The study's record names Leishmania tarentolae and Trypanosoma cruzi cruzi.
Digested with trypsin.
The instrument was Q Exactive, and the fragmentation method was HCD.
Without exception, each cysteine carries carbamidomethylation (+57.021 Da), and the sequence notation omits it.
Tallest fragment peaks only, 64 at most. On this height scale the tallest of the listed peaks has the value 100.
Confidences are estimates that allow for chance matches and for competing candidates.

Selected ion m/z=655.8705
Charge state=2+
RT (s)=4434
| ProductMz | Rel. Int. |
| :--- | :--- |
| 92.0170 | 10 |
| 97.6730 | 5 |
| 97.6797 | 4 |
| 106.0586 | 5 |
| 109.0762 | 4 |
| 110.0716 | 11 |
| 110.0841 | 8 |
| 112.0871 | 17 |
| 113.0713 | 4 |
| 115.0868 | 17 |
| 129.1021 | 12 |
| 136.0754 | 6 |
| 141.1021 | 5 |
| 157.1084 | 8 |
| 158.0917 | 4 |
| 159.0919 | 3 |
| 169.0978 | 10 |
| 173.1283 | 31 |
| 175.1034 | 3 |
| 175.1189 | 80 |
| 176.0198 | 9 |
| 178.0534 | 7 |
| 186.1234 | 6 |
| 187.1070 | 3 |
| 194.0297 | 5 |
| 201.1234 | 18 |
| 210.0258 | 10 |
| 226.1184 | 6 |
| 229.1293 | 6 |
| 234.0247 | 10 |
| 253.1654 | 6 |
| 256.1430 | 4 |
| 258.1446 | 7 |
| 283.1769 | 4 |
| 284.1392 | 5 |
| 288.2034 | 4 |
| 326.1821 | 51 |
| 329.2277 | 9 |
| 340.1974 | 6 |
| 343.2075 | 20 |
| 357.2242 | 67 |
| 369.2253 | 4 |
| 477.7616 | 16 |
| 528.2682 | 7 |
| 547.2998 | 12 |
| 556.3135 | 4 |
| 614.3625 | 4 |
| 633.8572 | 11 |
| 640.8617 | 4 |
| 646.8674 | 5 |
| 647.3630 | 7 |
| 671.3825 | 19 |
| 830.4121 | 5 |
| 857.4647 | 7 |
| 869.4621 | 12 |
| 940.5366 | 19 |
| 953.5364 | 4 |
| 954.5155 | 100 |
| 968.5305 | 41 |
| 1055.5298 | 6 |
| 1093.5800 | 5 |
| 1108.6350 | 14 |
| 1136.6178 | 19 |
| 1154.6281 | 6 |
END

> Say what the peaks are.
m/z 175.12: y1+ +R
m/z 343.21: y3+ +PA
m/z 614.36: y6+ +TAV
m/z 671.38: y7+ +G
m/z 857.46: y8+ +W
m/z 954.52: y9+ +P
m/z 477.76: y9++
m/z 201.12: b2+ +SL
m/z 357.22: b3+ +R
m/z 869.46: b8+
m/z 968.53: b9+ +V
m/z 1136.62: b11+ +PA
m/z 157.11: y1-H2O+
m/z 158.09: y1-NH3+
m/z 229.13: y2-NH3+
m/z 326.18: y3-NH3+
m/z 1093.58: y10-NH3+
m/z 547.30: y10-NH3++
m/z 340.20: b3-NH3+
m/z 173.13: a2+
m/z 329.23: a3+
m/z 940.54: a9+
m/z 646.87: parent-H2O++
m/z 647.36: parent-NH3++
m/z 141.10: PA-CO internal
m/z 169.10: PA internal
m/z 256.14: PW-CO internal
m/z 284.14: PW internal
m/z 112.09: R-NH3 immonium
m/z 159.09: W immonium

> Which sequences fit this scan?
SLRPWGTAVPAR (confidence 99%)